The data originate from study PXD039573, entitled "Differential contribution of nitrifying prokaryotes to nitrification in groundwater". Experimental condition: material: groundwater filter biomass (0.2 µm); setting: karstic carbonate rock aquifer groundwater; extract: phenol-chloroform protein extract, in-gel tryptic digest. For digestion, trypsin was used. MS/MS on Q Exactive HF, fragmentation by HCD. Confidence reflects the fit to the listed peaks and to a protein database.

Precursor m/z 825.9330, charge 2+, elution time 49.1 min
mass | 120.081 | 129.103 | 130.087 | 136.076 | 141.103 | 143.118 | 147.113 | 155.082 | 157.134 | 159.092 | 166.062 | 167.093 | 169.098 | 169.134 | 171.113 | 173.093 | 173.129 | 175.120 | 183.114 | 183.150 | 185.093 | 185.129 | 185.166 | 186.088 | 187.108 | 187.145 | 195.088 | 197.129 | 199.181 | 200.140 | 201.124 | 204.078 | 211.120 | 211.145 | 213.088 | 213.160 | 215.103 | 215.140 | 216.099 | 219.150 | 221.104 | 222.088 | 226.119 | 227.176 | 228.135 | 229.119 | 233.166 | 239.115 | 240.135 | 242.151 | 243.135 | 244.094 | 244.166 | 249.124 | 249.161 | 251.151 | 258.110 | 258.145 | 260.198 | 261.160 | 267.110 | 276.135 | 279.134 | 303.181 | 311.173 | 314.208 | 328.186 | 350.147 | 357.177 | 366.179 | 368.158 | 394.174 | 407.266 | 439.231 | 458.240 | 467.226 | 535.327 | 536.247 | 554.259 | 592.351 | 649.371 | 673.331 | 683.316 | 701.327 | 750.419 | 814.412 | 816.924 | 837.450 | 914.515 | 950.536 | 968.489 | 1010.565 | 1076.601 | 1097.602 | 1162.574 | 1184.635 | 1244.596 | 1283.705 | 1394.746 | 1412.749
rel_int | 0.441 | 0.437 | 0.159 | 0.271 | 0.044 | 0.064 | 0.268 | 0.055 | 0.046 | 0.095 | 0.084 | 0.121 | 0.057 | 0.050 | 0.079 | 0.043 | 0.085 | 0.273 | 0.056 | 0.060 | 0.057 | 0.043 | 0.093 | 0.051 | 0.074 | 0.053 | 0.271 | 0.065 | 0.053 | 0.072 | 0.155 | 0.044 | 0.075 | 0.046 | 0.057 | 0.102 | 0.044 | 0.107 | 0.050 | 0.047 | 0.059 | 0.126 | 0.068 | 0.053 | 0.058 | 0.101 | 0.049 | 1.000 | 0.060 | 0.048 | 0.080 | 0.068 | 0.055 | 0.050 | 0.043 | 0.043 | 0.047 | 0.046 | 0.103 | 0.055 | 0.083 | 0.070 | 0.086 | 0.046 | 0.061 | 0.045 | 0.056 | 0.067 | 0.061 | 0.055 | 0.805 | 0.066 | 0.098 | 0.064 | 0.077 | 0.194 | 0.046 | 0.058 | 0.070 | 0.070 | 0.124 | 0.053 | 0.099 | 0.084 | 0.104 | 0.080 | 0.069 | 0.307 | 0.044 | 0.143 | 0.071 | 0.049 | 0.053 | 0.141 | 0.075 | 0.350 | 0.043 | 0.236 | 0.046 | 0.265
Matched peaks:
immonium F	120.081
y(1)-H2O	129.103
y(1)-NH3	130.087
y(1)	147.113
internal VS-H2O	169.098
internal IS-CO	173.129
internal IS-H2O	183.114
internal GGA	186.088
internal VS	187.108
internal IS	201.124
a(2)	211.120
internal TGG	216.099
b(2)-H2O	221.104
internal EV	229.119
internal FI-CO	233.166
b(2)	239.115
y(2)	260.198
internal FI	261.160
internal HE	267.110
internal GAF	276.135
b(3)-H2O	350.147
internal HEV	366.179
b(3)	368.158
y(3)	407.266
a(4)	439.231
b(4)	467.226
y(5)	535.327
b(5)-H2O	536.247
b(5)	554.259
y(6)	592.351
y(7)	649.371
a(6)	673.331
b(6)-H2O	683.316
b(6)	701.327
y(8)	750.419
b(7)	814.412
precursor-H2O++	816.924
y(9)	837.450
y(10)	950.536
y(11)	1097.602
y(12)	1184.635
b(13)	1244.596
y(13)	1283.705
y(14)-H2O	1394.746
y(14)	1412.749
Best match: THEVSFISTGGGAFLK (prob. 0.99)
Modified residues: none | Molecular formula: C75H115N19O23 | Theoretical neutral mass: 1649.8413 Da | Precursor mass error: +6.1 ppm | Matched intensity: 64% | Backbone bonds with an ion: 13 of 15 | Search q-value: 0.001 | Residues the ladder does not order: T1-H2, G12-A13